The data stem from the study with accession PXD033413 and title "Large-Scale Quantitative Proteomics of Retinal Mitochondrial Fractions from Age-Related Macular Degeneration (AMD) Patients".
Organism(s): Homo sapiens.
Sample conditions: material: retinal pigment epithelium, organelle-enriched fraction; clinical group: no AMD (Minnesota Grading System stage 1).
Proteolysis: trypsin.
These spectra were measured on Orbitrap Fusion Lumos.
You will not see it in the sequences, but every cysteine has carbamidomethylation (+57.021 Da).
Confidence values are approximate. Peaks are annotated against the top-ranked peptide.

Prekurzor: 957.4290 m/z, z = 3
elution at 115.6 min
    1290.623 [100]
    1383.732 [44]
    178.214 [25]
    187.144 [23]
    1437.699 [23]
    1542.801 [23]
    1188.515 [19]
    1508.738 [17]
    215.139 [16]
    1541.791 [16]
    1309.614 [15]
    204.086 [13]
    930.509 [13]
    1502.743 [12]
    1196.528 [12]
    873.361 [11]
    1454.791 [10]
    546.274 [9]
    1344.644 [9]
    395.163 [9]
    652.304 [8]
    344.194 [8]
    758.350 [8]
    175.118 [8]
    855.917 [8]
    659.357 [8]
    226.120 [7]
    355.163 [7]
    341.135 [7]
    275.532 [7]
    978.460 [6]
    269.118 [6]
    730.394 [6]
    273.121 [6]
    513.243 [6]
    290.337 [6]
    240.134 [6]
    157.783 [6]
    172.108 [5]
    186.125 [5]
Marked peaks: y1 = 175.118; b6 = 652.304; y6 = 758.350; y7 = 873.361; y10 = 1188.515; b11 = 1196.528; b12 = 1309.614
Rank 1: HGNTELTGQEELMEISEVDEGFYSR - 90%
Modified residues: none
Chemical formula: C121H184N32O47S
Backbone bonds with an ion: 7 of 24
Taxon: Homo sapiens
Measured neutral mass: 2869.265 Da